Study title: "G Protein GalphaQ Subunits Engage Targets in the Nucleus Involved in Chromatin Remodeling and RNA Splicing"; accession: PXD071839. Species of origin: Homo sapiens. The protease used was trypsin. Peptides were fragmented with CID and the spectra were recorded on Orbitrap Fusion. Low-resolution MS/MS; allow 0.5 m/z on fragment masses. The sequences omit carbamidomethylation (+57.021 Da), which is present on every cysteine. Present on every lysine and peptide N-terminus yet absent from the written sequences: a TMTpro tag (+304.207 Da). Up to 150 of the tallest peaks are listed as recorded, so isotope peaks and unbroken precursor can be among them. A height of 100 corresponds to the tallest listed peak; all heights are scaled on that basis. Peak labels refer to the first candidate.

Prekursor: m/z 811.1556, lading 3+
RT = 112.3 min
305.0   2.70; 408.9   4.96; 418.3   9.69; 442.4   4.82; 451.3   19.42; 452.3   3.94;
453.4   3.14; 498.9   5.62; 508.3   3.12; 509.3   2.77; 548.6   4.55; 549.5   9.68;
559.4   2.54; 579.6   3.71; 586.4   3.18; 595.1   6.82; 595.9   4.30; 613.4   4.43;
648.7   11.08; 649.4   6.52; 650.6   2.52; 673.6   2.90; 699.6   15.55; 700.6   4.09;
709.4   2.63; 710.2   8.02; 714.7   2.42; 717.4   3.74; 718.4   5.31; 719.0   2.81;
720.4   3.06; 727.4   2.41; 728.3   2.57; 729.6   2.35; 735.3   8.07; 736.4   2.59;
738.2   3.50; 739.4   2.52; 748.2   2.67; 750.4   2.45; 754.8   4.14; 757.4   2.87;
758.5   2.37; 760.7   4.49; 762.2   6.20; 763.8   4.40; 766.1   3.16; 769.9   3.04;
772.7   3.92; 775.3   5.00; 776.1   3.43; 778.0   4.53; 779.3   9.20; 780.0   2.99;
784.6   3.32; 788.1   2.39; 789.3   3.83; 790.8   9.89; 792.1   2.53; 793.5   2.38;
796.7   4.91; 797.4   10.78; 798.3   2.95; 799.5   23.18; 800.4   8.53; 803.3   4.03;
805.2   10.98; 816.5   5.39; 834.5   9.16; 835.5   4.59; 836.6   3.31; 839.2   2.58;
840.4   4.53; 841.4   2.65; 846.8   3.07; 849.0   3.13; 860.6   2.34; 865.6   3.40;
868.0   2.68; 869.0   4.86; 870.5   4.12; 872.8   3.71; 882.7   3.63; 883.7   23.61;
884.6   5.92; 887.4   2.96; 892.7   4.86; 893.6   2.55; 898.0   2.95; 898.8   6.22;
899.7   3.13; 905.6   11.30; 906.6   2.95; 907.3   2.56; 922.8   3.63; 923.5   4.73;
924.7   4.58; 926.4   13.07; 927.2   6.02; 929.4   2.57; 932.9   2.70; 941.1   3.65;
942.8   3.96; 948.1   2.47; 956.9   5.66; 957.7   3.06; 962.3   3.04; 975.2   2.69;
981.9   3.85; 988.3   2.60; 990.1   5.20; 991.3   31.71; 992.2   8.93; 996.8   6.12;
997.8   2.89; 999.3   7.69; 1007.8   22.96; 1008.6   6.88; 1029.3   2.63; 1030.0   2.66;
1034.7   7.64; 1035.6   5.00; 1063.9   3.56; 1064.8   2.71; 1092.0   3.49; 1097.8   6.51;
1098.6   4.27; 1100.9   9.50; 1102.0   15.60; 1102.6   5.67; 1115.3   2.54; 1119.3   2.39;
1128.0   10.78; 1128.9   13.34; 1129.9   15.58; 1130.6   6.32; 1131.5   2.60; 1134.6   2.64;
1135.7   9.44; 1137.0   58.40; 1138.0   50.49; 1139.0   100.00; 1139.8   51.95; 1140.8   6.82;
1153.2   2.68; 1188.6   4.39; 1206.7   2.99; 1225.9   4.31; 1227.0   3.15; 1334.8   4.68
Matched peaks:
mz,ion
418.3,b1+
451.3,y1+
452.3,y1+ isotope
549.5,y4++
699.6,y7++
790.8,y9-H2O++
799.5,y9++
805.2,prec-H2O+++
834.5,b5+
835.5,b5+ isotope
883.7,y2+
884.6,y2+ isotope
905.6,b6+
906.6,b6+ isotope
991.3,b13++
996.8,y3+
997.8,y3+ isotope
1007.8,y13++
1034.7,b7+
1035.6,b7+ isotope
1097.8,y4+
1098.6,y4+ isotope
1135.7,b8+
1206.7,b9+
1225.9,y5+
1227.0,y5+ isotope
1334.8,b10+
Proposed sequence: ITESVAETAQTIKK, firm
PTMs: only the fixed ones
Formula: C89[13C]21H190N20[15N]6O33
Calculated monoisotopic mass: 2430.4515 Da
Precursor mass error: -2.7 ppm
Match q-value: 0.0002
Observed mass: 2430.445 Da
Order not shown by the fragments: T2-V5